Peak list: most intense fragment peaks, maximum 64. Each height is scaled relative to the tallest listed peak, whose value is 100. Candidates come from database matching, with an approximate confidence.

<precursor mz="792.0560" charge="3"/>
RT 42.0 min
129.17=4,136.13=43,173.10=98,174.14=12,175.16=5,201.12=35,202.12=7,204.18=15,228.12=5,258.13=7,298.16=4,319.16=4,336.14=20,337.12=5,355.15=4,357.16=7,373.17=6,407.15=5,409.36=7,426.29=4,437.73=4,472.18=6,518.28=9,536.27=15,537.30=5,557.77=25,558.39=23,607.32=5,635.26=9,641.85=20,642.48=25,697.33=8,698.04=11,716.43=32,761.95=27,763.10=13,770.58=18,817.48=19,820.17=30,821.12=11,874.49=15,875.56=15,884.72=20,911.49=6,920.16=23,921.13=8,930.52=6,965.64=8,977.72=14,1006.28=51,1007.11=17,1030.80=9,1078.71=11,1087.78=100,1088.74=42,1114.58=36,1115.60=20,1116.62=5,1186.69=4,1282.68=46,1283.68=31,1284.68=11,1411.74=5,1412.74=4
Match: SIYGDAEVQEPAPSLTPSRGDGK, probability 99%
Elemental formula: C101H160N28O38
Theoretical neutral mass: 2373.1448 Da
Precursor mass error: +0.6 ppm
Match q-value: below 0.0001
From protein: MISP family member 3 (Misp3, A0A087WQ89)
Organism: Mus musculus
What each peak is:
129.17=4 y1-18,136.13=43 immonium Y,173.10=98 a2,174.14=12 unassigned,175.16=5 unassigned,201.12=35 b2,202.12=7 unassigned,204.18=15 y2,228.12=5 unassigned,258.13=7 unassigned,298.16=4 unassigned,319.16=4 y3,336.14=20 a3,337.12=5 unassigned,355.15=4 unassigned,357.16=7 unassigned,373.17=6 unassigned,407.15=5 unassigned,409.36=7 y8^2,426.29=4 unassigned,437.73=4 unassigned,472.18=6 unassigned,518.28=9 b5-18,536.27=15 b5,537.30=5 b5+i,557.77=25 y11^2,558.39=23 unassigned,607.32=5 b6,635.26=9 unassigned,641.85=20 y13^2,642.48=25 unassigned,697.33=8 y14-18^2,698.04=11 unassigned,716.43=32 y7,761.95=27 unassigned,763.10=13 unassigned,770.58=18 y15^2 or b15-18^2,817.48=19 y8,820.17=30 y16^2,821.12=11 unassigned,874.49=15 unassigned,875.56=15 unassigned,884.72=20 y17^2,911.49=6 unassigned,920.16=23 y18^2,921.13=8 unassigned,930.52=6 y9,965.64=8 unassigned,977.72=14 y19^2,1006.28=51 y20^2,1007.11=17 unassigned,1030.80=9 unassigned,1078.71=11 y21-18^2,1087.78=100 y21^2,1088.74=42 unassigned,1114.58=36 y11 or b22^2,1115.60=20 unassigned,1116.62=5 unassigned,1186.69=4 unassigned,1282.68=46 y13,1283.68=31 y13+i,1284.68=11 unassigned,1411.74=5 y14,1412.74=4 y14+i

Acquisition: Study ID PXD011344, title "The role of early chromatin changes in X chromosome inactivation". The sample was prepared from Mus musculus. The sample: strain: TX1072 female embryonic stem cell line or derived clone; material: embryonic stem cell nuclear extract; extract: anti-FLAG immunoprecipitation, on-bead digest. Proteins were subjected to digestion with trypsin. The spectra come from Orbitrap Fusion, and fragmentation was by HCD. Fragment masses are of low resolution, good to about 0.5 m/z.